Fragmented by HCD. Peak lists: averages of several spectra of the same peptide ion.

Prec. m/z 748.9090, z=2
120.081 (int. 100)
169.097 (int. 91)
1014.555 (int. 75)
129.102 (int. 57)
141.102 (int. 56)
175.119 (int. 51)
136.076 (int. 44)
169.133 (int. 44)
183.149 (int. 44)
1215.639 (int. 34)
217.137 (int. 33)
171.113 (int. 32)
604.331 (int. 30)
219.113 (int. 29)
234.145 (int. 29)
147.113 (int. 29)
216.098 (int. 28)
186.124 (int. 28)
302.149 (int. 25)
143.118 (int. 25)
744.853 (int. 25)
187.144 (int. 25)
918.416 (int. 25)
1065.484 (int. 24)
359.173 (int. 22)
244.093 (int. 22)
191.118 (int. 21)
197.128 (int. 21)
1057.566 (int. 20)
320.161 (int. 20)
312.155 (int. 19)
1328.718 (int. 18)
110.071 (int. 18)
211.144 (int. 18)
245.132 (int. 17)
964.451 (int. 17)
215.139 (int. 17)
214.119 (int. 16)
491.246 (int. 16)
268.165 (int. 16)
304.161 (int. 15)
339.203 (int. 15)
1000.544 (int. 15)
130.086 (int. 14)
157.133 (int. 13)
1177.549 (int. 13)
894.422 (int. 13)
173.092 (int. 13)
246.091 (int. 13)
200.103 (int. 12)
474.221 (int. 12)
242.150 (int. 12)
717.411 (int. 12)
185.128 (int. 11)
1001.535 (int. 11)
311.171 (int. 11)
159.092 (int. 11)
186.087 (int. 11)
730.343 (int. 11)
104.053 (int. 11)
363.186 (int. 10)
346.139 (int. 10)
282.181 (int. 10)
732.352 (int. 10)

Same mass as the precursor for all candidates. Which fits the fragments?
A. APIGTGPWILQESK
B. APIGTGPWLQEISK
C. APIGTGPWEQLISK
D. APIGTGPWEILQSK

Answer A: APIGTGPWILQESK. Totals of matched b and y ions: 13 for A, 11 for B, 10 for C and 10 for D.

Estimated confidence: 99%
Ions assigned:
129.102	y(1)-H2O
130.086	y(1)-NH3
141.102	a(2)
147.113	y(1)
159.092	immonium W
169.097	b(2)
216.098	internal-GTG
234.145	y(2)
268.165	internal-PIG
282.181	b(3)
339.203	b(4)
363.186	y(3)
474.221	y(4)-NH3
491.246	y(4)
604.331	y(5)
717.411	y(6)
1000.544	y(8)
1001.535	y(8) M+1
1057.566	y(9)
1215.639	y(11)
1328.718	y(12)